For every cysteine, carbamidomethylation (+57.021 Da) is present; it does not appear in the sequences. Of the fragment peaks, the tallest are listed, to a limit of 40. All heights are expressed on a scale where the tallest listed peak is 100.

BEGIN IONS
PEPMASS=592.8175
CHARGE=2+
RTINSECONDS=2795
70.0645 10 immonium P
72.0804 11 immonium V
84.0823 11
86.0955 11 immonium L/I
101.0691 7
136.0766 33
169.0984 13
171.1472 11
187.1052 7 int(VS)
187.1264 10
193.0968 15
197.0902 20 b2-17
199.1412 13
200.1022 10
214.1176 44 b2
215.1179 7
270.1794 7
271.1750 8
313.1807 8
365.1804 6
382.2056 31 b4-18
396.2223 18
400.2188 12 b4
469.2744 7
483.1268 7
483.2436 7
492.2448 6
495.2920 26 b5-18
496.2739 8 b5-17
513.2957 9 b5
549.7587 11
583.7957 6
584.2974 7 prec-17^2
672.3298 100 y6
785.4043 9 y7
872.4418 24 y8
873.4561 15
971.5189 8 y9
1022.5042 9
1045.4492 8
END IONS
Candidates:
1. VNVSIPEAAER (confidence 0.90)
PTMs: none
Molecular formula: C50H85N15O18
Cleavages seen: 4 of 10
Organism: Haloferax mediterranei
Precursor neutral mass: 1183.620 Da
Residues the ladder does not order: V1-N2, P6-R11

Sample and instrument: The origin of the sample is Haloferax mediterranei ATCC 33500. Experimental condition: strain: R-4 (ATCC 33500); material: membrane fraction (detergent micelles); genotype: wild type; treatment: anaerobic with 50 mM nitrate (denitrifying); time: 6 days anaerobic incubation; medium: 20% salt water with 0.5% yeast extract; extract: Triton X-100 solubilised membrane proteins; method: reversed-phase peptide LC, positive ESI QTOF, Auto MS/MS. For digestion, trypsin was used. The data were collected using CID fragmentation.